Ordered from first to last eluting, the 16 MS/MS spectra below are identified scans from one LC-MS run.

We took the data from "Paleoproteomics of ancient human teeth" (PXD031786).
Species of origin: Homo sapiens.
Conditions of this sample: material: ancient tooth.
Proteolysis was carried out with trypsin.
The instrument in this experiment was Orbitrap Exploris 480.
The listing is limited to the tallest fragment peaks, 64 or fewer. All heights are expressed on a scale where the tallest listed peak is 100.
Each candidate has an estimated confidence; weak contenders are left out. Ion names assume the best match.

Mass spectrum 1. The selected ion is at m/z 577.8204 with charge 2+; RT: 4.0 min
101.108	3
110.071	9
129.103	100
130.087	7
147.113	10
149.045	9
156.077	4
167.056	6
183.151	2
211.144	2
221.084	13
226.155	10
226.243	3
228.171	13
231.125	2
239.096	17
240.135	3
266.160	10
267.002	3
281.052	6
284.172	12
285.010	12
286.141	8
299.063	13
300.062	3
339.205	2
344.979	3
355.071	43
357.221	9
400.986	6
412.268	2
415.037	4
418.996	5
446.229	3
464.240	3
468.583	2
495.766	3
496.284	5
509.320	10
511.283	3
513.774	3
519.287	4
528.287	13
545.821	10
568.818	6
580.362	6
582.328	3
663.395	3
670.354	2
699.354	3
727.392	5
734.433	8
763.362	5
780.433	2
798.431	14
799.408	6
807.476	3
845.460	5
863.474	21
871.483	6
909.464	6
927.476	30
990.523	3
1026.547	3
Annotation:
147.113,y1
284.172,y2
412.268,y3
509.320,y4
580.362,y5
727.392,y6
798.431,y7
927.476,y8
464.240,y8++
528.287,y9++
228.171,b2
129.103,y1-H2O
130.087,y1-NH3
266.160,y2-H2O
663.395,y6-CH4SO
734.433,y7-CH4SO
863.474,y8-CH4SO
909.464,y8-H2O
519.287,y9-H2O++
211.144,b2-NH3
339.205,b3-H2O
582.328,b6-CH4SO
807.476,b8-CH4SO
990.523,b9-H2O
495.766,b9-H2O++
545.821,p-CH4SO++
568.818,p-H2O++
101.108,imm K
110.071,imm H
Call: VKEAM[Oxidation]APKHK
Chance of being right: 99%
Theoretical neutral mass: 1153.6278 Da
Bond coverage: 9 of 9
Protein: Beta-casein (CSN2, P02666)

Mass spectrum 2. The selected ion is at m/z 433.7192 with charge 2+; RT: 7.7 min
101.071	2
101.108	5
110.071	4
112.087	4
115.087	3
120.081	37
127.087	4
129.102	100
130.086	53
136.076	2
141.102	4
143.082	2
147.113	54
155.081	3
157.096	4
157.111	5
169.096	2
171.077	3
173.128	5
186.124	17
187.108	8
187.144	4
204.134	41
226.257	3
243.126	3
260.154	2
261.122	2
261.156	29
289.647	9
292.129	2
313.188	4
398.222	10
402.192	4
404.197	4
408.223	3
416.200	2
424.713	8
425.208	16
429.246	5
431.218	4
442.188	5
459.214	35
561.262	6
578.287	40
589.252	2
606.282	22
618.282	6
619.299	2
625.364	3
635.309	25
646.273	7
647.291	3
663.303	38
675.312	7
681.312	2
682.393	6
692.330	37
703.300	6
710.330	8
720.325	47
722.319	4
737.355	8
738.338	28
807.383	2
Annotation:
147.113,y1
204.134,y2
261.156,y3
408.223,y4
710.330,y8
402.192,b4
459.214,b5
606.282,b6
663.303,b7
720.325,b8
129.102,y1-H2O
130.086,y1-NH3
186.124,y2-H2O
187.108,y2-NH3
442.188,b5-NH3
589.252,b6-NH3
646.273,b7-NH3
703.300,b8-NH3
260.154,a2
431.218,a5
578.287,a6
635.309,a7
692.330,a8
424.713,p-H2O++
425.208,p-NH3++
101.108,imm K
112.087,imm R-NH3
120.081,imm F
Call: RMGGGFGGK
Chance of being right: 99%
Theoretical neutral mass: 865.4229 Da
Bond coverage: 6 of 8
Protein: Xanthine dehydrogenase/oxidase (XDH, P47989)

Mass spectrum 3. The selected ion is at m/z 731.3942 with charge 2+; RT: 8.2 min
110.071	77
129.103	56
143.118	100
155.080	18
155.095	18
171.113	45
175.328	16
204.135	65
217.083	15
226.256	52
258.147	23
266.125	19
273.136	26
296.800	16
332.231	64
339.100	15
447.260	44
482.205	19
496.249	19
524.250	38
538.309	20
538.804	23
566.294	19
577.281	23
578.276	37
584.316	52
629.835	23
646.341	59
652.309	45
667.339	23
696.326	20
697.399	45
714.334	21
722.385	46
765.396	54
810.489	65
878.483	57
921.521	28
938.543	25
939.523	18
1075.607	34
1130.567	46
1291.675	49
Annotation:
204.135,y2
332.231,y3
447.260,y4
584.316,y5
697.399,y6
810.489,y7
938.543,y8
1075.607,y9
538.309,y9++
1291.675,y11
646.341,y11++
171.113,b2
258.147,b3
524.250,b5
652.309,b6
765.396,b7
878.483,b8
1130.567,b10
629.835,b11++
129.103,y1-H2O
921.521,y8-NH3
143.118,a2
722.385,p-H2O++
217.083,internal SE
266.125,internal HQ
482.205,internal SEHQ
110.071,imm H
Call: AVSEHQLLHDKGK
Chance of being right: 99%
Theoretical neutral mass: 1460.7736 Da
Bond coverage: 10 of 12
Protein: Parathyroid hormone-related protein (PTHLH, P12272)

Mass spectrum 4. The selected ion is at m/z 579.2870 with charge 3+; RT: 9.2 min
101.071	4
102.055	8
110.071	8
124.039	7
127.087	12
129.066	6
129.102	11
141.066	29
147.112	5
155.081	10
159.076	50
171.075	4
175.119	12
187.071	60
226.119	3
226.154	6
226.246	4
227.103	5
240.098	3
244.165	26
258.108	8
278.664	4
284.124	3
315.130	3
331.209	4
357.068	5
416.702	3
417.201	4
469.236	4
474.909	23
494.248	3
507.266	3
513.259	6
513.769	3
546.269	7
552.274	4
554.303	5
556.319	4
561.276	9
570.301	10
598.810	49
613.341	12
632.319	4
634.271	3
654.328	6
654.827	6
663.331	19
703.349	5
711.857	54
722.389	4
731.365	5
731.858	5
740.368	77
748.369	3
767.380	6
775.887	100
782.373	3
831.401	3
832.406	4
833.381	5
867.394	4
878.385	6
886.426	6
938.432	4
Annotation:
175.119,y1
331.209,y3
556.319,y5
278.664,y5++
613.341,y6
570.301,y11++
598.810,y12++
187.071,b2
258.108,b3
315.130,b4
513.259,y10-NH3++
654.328,y13-NH3++
731.365,y15-NH3++
831.401,y17-NH3++
240.098,b3-H2O
832.406,b9-H2O
416.702,b9-H2O++
417.201,b9-NH3++
159.076,a2
226.119,internal AGP
284.124,internal EGP
101.071,imm Q
102.055,imm E
654.827,y13-NH3++ isotope
Call: GEAGPQGPRGSEGPQGVR
Chance of being right: 99%
Theoretical neutral mass: 1734.8398 Da
Bond coverage: 9 of 17
Protein: Collagen alpha-1(I) chain (COL1A1, P02452)

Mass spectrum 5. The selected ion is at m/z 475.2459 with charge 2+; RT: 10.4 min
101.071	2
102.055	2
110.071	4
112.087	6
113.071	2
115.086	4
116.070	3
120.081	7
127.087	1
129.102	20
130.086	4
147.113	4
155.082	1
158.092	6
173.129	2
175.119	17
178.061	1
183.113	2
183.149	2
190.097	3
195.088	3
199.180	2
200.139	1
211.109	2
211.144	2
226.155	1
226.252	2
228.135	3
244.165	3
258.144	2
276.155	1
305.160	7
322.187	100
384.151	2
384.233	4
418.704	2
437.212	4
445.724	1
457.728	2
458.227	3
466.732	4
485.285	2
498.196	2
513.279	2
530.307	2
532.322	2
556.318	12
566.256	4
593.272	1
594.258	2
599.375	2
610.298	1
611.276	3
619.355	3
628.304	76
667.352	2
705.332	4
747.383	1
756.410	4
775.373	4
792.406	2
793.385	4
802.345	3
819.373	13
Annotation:
175.119,y1
322.187,y2
437.212,y3
566.256,y4
793.385,y6
384.233,b3
513.279,b4
628.304,b5
775.373,b6
158.092,y1-NH3
305.160,y2-NH3
610.298,b5-H2O
611.276,b5-NH3
485.285,a4
466.732,p-NH3++
200.139,internal LN-CO
228.135,internal LN
102.055,imm E
112.087,imm R-NH3
120.081,imm F
Call: RLNEDFR
Chance of being right: 99%
Theoretical neutral mass: 948.4777 Da
Bond coverage: 5 of 6
Protein: Sodium channel and clathrin linker 1 (SCLT1, Q96NL6)

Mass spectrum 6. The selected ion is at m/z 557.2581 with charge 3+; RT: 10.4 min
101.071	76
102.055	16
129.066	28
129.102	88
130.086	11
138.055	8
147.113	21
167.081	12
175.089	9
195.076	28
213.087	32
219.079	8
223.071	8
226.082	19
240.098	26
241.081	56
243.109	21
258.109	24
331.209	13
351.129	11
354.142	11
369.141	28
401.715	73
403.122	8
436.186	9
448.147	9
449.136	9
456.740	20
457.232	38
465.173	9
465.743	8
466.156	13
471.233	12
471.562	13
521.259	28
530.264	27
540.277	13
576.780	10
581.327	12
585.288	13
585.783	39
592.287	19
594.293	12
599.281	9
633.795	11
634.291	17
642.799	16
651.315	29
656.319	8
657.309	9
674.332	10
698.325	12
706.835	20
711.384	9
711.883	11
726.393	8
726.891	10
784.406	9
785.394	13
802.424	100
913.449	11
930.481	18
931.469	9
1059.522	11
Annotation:
802.424,y6
401.715,y6++
931.469,y7
1059.522,y8
530.264,y8++
706.835,y11++
471.562,y11+++
258.109,b2
784.406,y6-H2O
785.394,y6-NH3
913.449,y7-H2O
457.232,y7-H2O++
521.259,y8-H2O++
585.783,y9-H2O++
698.325,y11-NH3++
240.098,b2-H2O
241.081,b2-NH3
465.173,b4-NH3
101.071,a1
354.142,internal ESH
102.055,imm E
Call: QESHEQEVNREER
Chance of being right: 90%
Theoretical neutral mass: 1668.7452 Da
Bond coverage: 4 of 12
Protein: Apolipoprotein B receptor (APOBR, Q0VD83)

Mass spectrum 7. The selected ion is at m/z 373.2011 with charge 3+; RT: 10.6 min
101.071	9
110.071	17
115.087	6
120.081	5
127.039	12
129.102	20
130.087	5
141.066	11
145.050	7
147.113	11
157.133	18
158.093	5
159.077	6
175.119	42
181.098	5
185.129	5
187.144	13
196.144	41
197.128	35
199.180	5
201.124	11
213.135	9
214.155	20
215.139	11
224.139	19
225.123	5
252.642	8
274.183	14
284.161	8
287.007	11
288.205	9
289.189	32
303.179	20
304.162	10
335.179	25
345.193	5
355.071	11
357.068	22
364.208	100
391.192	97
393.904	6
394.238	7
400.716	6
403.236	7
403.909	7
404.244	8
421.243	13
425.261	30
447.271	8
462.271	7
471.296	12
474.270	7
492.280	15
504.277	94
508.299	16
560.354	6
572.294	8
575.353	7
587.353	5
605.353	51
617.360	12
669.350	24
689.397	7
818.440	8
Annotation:
175.119,y1
447.271,y4
224.139,y4++
560.354,y5
689.397,y6
818.440,y7
158.093,y1-NH3
400.716,y7-H2O++
159.077,a2
Call: ADIEEIKSGR
Chance of being right: 90%
Theoretical neutral mass: 1116.5775 Da
Bond coverage: 5 of 9
Protein: Nucleobindin-2 (NUCB2, P80303)

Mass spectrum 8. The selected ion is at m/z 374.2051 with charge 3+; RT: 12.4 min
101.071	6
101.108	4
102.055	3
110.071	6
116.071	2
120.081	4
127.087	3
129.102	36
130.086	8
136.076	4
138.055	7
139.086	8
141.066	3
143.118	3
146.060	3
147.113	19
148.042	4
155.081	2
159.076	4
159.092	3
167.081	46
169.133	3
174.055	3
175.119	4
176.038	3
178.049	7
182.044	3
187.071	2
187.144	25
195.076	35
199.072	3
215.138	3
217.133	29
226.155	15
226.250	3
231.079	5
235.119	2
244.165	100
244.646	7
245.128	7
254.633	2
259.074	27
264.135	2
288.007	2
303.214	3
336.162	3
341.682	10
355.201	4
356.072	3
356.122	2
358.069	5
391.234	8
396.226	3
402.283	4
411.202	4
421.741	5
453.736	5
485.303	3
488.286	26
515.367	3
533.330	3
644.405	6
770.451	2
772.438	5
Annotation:
175.119,y1
303.214,y2
402.283,y3
515.367,y4
644.405,y5
396.226,y6++
453.736,y7++
215.138,b2
421.741,y7-CH4SO++
187.144,a2
101.108,imm K
102.055,imm E
Call: TIDM[Oxidation]ELVKR
Chance of being right: 90%
Theoretical neutral mass: 1119.5958 Da
Bond coverage: 7 of 8
Protein: Transforming growth factor beta-1 proprotein (TGFB1, P01137)

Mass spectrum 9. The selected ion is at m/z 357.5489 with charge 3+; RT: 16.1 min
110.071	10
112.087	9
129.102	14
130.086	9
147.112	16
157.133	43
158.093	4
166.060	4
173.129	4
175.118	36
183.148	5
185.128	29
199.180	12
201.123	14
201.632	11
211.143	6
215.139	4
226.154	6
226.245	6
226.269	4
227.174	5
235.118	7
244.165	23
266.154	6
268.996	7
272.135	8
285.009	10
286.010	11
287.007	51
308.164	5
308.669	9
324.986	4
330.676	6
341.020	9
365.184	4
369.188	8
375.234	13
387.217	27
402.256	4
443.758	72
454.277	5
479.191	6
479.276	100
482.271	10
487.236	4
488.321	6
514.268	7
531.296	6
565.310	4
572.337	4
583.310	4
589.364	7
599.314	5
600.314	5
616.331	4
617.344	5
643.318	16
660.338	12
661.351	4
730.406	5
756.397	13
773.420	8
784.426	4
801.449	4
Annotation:
175.118,y1
402.256,y3
201.632,y3++
531.296,y4
266.154,y4++
660.338,y5
330.676,y5++
773.420,y6
387.217,y6++
443.758,y7++
479.276,y8++
185.128,b2
158.093,y1-NH3
514.268,y4-NH3
643.318,y5-NH3
756.397,y6-NH3
157.133,a2
199.180,internal LL-CO
227.174,internal LL
112.087,imm R-NH3
Call: IALLEEARR
Chance of being right: 99%
Theoretical neutral mass: 1069.6244 Da
Bond coverage: 7 of 8
Protein: Ezrin (EZR, P15311)

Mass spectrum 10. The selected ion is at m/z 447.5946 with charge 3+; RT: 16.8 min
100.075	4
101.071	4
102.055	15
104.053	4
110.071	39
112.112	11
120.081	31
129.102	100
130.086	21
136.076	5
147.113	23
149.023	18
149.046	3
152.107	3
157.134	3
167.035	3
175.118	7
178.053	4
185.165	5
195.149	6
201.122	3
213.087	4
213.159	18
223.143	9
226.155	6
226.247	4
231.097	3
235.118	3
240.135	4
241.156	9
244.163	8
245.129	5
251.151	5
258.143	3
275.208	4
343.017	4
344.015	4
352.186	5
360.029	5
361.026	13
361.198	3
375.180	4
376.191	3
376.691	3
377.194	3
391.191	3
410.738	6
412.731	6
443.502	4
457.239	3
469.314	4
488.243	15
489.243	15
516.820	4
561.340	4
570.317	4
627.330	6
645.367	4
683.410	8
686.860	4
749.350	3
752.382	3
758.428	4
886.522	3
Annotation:
147.113,y1
457.239,b5
570.317,b6
683.410,b7
410.738,b8++
129.102,y1-H2O
130.086,y1-NH3
258.143,y2-NH3
101.071,imm Q
110.071,imm H
120.081,imm F
Call: GGDKVLLHFVQK
Chance of being right: 90%
Theoretical neutral mass: 1339.7612 Da
Bond coverage: 5 of 11
Protein: Prostamide/prostaglandin F synthase (PRXL2B, Q8TBF2)

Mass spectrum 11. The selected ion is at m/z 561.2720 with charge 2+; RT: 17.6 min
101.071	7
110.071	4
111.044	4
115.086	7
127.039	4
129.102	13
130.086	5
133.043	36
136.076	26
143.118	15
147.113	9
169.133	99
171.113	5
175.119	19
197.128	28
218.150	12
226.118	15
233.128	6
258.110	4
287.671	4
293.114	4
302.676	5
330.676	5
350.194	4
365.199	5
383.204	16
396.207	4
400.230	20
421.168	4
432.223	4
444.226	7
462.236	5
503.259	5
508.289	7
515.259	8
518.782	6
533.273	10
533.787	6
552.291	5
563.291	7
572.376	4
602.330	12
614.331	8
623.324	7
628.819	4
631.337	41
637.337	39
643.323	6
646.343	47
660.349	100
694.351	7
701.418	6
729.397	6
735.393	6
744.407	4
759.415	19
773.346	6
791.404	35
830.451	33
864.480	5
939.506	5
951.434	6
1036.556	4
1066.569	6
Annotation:
175.119,y1
508.289,y4
694.351,y6
791.404,y7
396.207,y7++
951.434,y8
171.113,b2
143.118,a2
133.043,imm C(cam)
136.076,imm Y
Call: GIC[Carbamidomethyl]PADVAYR
Chance of being right: 99%
Theoretical neutral mass: 1120.5335 Da
Bond coverage: 5 of 9
Protein: Collagen alpha-2(XI) chain (COL11A2, P13942)

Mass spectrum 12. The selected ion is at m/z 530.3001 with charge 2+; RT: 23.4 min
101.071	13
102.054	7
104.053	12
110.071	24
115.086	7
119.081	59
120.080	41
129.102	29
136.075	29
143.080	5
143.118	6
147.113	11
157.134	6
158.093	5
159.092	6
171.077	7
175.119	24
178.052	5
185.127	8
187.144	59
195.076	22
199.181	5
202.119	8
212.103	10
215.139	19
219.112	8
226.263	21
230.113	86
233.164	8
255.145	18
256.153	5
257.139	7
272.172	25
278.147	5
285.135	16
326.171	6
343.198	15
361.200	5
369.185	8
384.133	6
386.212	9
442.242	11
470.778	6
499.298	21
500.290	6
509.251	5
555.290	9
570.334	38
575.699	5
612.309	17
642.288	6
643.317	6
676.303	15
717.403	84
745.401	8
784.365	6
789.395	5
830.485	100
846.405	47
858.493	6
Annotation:
175.119,y1
272.172,y2
386.212,y3
499.298,y4
570.334,y5
717.403,y6
830.485,y7
230.113,b2
343.198,b3
158.093,y1-NH3
255.145,y2-NH3
369.185,y3-NH3
212.103,b2-H2O
326.171,b3-NH3
202.119,a2
157.134,internal AL-CO
185.127,internal AL
219.112,internal FA
101.071,imm Q
120.080,imm F
Call: TQLFALNPR
Chance of being right: 99%
Theoretical neutral mass: 1058.5873 Da
Bond coverage: 7 of 8

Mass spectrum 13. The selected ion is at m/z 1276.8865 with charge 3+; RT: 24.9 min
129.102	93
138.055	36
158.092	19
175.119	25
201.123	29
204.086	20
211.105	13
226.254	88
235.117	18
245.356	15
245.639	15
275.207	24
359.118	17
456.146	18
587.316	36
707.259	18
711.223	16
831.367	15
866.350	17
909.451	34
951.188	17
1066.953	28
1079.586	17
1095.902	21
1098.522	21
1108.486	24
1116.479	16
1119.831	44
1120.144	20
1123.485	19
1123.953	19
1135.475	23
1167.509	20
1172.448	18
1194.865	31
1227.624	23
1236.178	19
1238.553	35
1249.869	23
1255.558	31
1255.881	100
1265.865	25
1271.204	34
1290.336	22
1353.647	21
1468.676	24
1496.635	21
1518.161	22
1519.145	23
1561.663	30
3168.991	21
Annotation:
275.207,y2
909.451,y7
1353.647,y11
1468.676,y12
1167.509,y19++
1518.161,y25++
1561.663,y26++
359.118,b3
1108.486,b10
1066.953,b18++
1123.485,b19++
129.102,y1-H2O
1255.558,p-CH4SO+++
1271.204,p-NH3+++
1255.881,p-CH4SO+++ isotope
Call: DDQNPHSSNIC[Carbamidomethyl]NISC[Carbamidomethyl]DKFLDDDLTDDIM[Oxidation]C[Carbamidomethyl]VKK
Chance of being right: 90%
Theoretical neutral mass: 3827.6383 Da
Bond coverage: 11 of 31
Protein: Alpha-lactalbumin (LALBA, P00711)

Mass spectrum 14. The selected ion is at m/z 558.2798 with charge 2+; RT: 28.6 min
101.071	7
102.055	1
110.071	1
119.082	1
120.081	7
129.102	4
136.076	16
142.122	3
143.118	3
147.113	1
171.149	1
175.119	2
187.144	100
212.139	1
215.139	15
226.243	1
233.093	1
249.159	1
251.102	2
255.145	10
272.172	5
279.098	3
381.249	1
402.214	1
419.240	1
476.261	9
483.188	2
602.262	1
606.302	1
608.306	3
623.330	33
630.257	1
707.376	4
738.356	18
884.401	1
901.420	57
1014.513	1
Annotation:
175.119,y1
272.172,y2
419.240,y3
476.261,y4
623.330,y5
738.356,y6
901.420,y7
1014.513,y8
215.139,b2
255.145,y2-NH3
402.214,y3-NH3
606.302,y5-NH3
884.401,y7-NH3
187.144,a2
251.102,internal YD-CO
279.098,internal YD
483.188,internal YDFG
120.081,imm F
136.076,imm Y
Call: TIYDFGFPR
Chance of being right: 99%
Theoretical neutral mass: 1114.5447 Da
Bond coverage: 8 of 8
Protein: Matrix metalloproteinase-20 (MMP20, O60882)

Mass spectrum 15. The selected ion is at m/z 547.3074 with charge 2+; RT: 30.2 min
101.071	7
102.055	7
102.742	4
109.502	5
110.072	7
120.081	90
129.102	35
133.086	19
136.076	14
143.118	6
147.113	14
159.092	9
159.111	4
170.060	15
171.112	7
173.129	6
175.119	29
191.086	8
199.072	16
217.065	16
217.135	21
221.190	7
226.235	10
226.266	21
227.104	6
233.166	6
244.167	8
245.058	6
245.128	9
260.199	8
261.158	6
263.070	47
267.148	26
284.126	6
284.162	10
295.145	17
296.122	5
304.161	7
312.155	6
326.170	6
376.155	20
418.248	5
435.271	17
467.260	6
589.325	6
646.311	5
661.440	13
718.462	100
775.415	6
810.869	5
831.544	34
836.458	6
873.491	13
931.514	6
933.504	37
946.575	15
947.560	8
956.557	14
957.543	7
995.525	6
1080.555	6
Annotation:
175.119,y1
435.271,y3
661.440,y5
718.462,y6
831.544,y7
946.575,y8
263.070,b2
376.155,b3
418.248,y3-NH3
199.072,b2-CH4SO
245.058,b2-H2O
312.155,b3-CH4SO
143.118,internal LG-CO
171.112,internal LG
233.166,internal LF-CO
261.158,internal LF
120.081,imm F
Call: M[Oxidation]DLGLLFLR
Chance of being right: 99%
Theoretical neutral mass: 1092.6002 Da
Bond coverage: 6 of 8
Protein: Semaphorin-3E (SEMA3E, O15041)

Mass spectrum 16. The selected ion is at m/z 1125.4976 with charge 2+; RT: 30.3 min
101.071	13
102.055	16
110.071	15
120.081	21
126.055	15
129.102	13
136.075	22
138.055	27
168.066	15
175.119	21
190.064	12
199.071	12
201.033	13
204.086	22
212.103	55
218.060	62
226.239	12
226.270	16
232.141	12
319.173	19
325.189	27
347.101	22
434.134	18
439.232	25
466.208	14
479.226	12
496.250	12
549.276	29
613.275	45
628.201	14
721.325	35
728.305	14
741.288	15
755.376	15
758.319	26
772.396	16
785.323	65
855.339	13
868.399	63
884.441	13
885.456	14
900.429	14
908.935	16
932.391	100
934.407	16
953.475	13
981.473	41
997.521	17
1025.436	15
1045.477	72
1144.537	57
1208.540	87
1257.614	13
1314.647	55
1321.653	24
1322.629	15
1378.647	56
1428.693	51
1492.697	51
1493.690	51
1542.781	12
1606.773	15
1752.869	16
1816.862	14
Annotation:
175.119,y1
232.141,y2
319.173,y3
466.208,y4
613.275,y5
728.305,y6
785.323,y7
932.391,y8
1045.477,y9
1208.540,y10
1378.647,y12
1492.697,y13
1816.862,y16
908.935,y16++
218.060,b2
347.101,b3
434.134,b4
758.319,b7
549.276,y5-CH4SO
721.325,y7-CH4SO
868.399,y8-CH4SO
981.473,y9-CH4SO
1144.537,y10-CH4SO
1314.647,y12-CH4SO
1428.693,y13-CH4SO
1752.869,y16-CH4SO
900.429,y16-NH3++
628.201,b6-NH3
741.288,b7-NH3
855.339,b8-NH3
1025.436,b10-NH3
190.064,a2
212.103,internal PN
325.189,internal PNL
439.232,internal PNLN
496.250,internal PNLNG
102.055,imm E
120.081,imm F
136.075,imm Y
1493.690,y13 isotope
Call: GC[Carbamidomethyl]ESPNLNGLYIFGDFM[Oxidation]SGR
Chance of being right: 99%
Theoretical neutral mass: 2248.9881 Da
Bond coverage: 15 of 19
Protein: HHIP-like protein 2 (HHIPL2, Q6UWX4)